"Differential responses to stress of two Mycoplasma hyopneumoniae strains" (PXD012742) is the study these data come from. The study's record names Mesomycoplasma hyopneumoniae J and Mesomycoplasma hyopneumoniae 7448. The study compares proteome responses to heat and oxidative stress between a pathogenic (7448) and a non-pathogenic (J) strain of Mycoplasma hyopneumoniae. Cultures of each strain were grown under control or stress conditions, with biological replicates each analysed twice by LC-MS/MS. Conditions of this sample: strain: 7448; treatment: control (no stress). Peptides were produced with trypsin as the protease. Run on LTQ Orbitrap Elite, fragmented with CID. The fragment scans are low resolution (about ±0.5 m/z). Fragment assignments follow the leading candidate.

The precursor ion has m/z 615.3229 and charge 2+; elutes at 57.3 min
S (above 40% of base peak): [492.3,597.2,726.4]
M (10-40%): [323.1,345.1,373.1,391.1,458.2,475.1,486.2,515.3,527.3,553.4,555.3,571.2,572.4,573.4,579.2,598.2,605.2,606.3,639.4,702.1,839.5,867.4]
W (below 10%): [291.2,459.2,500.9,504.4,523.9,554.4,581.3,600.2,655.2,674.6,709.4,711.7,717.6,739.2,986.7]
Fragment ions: 345.1 -> y3 +GLR; 492.3 -> y4 +F; 639.4 -> y5 +F; 726.4 -> y6 +S; 839.5 -> y7 +L; 391.1 -> b3 +ENF; 504.4 -> b4 +L; 709.4 -> y6-NH3; 373.1 -> b3-H2O; 486.2 -> b4-H2O; 867.4 -> b7-H2O; 606.3 -> p-H2O++
ID: ENFLSFFGLR [firm, 99%]
Chemical formula: C59H84N14O15; Precursor error: +5.8 ppm; Matched intensity: 47%; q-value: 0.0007; Residues the ladder does not order: E1-F3, G8-R10